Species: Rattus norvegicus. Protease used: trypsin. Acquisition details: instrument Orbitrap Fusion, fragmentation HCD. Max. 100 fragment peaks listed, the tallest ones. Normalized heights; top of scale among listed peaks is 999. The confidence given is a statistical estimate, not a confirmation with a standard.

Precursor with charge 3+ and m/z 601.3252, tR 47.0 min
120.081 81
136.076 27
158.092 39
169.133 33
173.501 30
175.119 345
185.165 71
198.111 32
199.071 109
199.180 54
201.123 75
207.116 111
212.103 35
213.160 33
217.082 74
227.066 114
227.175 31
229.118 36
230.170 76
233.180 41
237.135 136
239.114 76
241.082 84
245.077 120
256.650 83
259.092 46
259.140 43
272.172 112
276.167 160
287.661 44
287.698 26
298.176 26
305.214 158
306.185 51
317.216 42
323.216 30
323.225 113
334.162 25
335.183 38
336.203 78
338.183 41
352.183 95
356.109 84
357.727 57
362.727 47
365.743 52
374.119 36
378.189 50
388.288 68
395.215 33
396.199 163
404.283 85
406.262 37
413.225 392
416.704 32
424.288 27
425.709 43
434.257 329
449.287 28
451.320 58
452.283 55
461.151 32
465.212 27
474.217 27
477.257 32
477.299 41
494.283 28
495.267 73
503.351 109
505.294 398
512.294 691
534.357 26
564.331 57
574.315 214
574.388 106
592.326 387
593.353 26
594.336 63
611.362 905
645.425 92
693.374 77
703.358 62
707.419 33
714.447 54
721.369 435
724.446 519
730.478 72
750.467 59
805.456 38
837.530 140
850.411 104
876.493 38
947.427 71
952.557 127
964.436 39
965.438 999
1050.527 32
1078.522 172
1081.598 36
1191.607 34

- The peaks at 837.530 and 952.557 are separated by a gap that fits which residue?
  Here the gap is 115.027, a match for aspartate (D) with its residue mass of 115.027.

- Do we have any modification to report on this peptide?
  Modified: yes (a TMTpro tag on the N-terminus).

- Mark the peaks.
  175.119 y1, 276.167 y2, 413.225 y3, 207.116 y3++, 512.294 y4, 256.650 y4++, 611.362 y5, 306.185 y5++, 724.446 y6, 362.727 y6++, 837.530 y7, 952.557 y8, 1081.598 y9, 434.257 b1, 505.294 b2, 592.326 b3, 721.369 b4, 850.411 b5, 965.438 b6, 1078.522 b7, 1191.607 b8, 158.092 y1-NH3, 259.140 y2-NH3, 395.215 y3-H2O, 396.199 y3-NH3, 198.111 y3-H2O++, 494.283 y4-H2O, 495.267 y4-NH3, 593.353 y5-H2O, 594.336 y5-NH3, 707.419 y6-NH3, 574.315 b3-H2O, 703.358 b4-H2O, 947.427 b6-H2O, 406.262 a1, 477.299 a2, 564.331 a3, 693.374 a4, 1050.527 a7, 185.165 internal LV-CO, 199.071 internal SE-H2O, 199.180 internal LL-CO, 201.123 internal DL-CO, 213.160 internal LV, 217.082 internal SE, 227.066 internal ED-H2O, 227.175 internal LL, 229.118 internal DL, 237.135 internal VH, 239.114 internal HT, 241.082 internal EE-H2O, 245.077 internal ED, 259.092 internal EE, 336.203 internal VVH, 338.183 internal VHT, 356.109 internal EED-H2O, 374.119 internal EED, 449.287 internal LVVH, 461.151 internal SEED, 305.214 tag ion

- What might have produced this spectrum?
  1. [TMTpro]-EASEEDLLVVHTR (firm, 99%)

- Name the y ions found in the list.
  y1, y2, y3, y4, y5, y6, y7, y8 and y9.

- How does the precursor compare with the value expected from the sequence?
  The calculated value is m/z 601.3254, and the resulting error is -0.3 ppm.

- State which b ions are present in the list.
  b1, b2, b3, b4, b5, b6, b7 and b8.

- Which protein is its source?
  Histone deacetylase 11 (Hdac11, A0ABK0KYX2), residues 154 to 166.